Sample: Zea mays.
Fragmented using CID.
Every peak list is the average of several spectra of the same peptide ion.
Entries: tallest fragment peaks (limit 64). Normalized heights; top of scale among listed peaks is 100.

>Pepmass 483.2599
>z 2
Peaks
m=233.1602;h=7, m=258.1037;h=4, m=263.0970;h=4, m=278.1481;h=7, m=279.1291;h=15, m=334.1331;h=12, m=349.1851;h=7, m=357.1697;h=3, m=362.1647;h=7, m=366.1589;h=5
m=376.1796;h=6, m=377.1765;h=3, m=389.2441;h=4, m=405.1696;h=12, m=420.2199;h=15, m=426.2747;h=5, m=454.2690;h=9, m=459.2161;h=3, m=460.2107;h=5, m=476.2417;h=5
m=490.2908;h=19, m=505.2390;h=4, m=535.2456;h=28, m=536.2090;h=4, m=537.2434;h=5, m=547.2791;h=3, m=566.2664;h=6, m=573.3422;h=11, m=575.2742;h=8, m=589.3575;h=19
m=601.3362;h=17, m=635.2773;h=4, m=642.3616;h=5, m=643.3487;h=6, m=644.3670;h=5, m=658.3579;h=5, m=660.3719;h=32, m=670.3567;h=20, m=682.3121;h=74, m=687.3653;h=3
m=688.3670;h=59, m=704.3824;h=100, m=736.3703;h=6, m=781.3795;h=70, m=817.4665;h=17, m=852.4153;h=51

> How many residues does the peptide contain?
Its length is 9 residues.

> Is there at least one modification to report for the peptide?
No, none to report.

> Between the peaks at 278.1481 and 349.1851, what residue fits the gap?
The residue mass of alanine (A) is 71.0371, which matches the gap of 71.0370.

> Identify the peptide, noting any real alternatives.
LAVFDAAMK
Estimated probability: 99%
Lower-ranked matches: n/a

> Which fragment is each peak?
278.15 is y2 +MK, 349.19 is y3 +A, 420.22 is y4 +A, 535.25 is y5 +D, 682.31 is y6 +F, 781.38 is y7 +V, 852.42 is y8 +A, 258.10 is internal-DAA, 263.10 is internal-FD, 334.13 is internal-FDA, 362.16 is internal-VFD, 405.17 is internal-FDAA

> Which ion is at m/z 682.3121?
m/z: 682.3121 | Ion: y6 | Description: the last 6 residues (FDAAMK), charge 1+

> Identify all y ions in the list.
y2, y3, y4, y5, y6, y7 and y8.